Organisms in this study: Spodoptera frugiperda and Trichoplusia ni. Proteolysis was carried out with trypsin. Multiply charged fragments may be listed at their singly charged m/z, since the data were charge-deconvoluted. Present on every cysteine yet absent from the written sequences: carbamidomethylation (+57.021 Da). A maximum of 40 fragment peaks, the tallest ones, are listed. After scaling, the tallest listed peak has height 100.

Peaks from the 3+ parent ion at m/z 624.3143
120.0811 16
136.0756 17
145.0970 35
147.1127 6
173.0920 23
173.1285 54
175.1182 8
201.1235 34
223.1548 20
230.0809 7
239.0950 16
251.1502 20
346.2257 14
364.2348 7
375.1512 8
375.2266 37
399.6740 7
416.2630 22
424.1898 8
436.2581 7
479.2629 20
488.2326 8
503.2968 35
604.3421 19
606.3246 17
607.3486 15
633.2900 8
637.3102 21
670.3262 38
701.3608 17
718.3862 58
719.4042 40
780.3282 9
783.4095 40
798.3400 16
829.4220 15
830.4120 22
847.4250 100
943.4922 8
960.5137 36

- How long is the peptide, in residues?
  A total of 17 residues.

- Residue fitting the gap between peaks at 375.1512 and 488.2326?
  The observed gap, 113.0814, agrees with the residue mass of leucine or isoleucine (L/I), 113.0841.

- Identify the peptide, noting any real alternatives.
  TASDIYM(+15.99)LLENTSGALR
Match probability: 0.99
Other possibilities: n/a

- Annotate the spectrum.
  immonium Y 136.0756 | a2 145.0970 | b2 173.0920 | y1 175.1182 | b4 375.1512 | y4 416.2630 | IYM(+15.99) internal 424.1898 | b5 488.2326 | y5 503.2968 | y6 604.3421 | b6-18 633.2900 | y7-17 701.3608 | y7 718.3862 | b7-18 780.3282 | b7 798.3400 | y8-18 829.4220 | y8-17 830.4120 | y8 847.4250 | y9-17 943.4922 | y9 960.5137